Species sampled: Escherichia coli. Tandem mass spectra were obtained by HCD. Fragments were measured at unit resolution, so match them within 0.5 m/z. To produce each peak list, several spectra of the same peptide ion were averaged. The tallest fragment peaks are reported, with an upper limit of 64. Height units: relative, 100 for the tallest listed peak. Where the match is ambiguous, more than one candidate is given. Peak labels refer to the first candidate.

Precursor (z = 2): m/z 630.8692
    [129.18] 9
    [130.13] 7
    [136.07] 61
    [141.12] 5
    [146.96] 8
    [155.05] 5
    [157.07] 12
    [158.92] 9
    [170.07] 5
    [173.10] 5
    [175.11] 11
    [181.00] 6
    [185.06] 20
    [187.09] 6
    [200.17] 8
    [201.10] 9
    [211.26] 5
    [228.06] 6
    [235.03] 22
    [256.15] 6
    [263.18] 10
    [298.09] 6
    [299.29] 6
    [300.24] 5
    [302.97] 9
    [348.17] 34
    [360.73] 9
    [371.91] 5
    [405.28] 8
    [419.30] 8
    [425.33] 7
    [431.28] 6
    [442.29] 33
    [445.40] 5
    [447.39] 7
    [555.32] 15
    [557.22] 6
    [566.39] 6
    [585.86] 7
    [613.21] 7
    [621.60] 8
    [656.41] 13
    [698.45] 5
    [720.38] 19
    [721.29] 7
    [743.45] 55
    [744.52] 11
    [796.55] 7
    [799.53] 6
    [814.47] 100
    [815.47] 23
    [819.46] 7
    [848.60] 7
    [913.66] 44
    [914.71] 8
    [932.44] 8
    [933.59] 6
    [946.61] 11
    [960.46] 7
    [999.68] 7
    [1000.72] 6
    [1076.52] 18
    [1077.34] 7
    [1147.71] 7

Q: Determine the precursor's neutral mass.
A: Neutral mass = 2 × (m/z − 1.00728) = 1259.724 Da.

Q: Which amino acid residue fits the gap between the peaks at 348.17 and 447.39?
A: The residue mass of valine (V) is 99.07, which matches the gap of 99.22.

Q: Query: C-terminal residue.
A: R, that is, arginine.

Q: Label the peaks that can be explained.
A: 175.11 y1; 442.29 y4; 555.32 y5; 656.41 y6; 743.45 y7; 814.47 y8; 913.66 y9; 1076.52 y10; 1147.71 y11; 185.06 b2; 348.17 b3; 447.39 b4; 819.46 b8; 256.15 y2-H2O; 425.33 y4-NH3; 796.55 y8-H2O; 419.30 a4; 157.07 y1-H2O or a2; 136.07 immonium Y; 744.52 y7 13C; 815.47 y8 13C; 914.71 y9 13C; 1077.34 y10 13C

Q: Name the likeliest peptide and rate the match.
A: LAYVASTLPAVR
Conf.: confident

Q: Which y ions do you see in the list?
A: y1, y4, y5, y6, y7, y8, y9, y10 and y11.

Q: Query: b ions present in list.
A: b2, b3, b4 and b8.

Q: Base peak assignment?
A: The peak at m/z 814.47 is assigned to y8, which represents the last 8 residues (ASTLPAVR), charge 1+.

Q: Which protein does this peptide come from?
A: Probable HTH-type transcriptional regulator LrhA (lrhA, P36771), residues 215 to 226.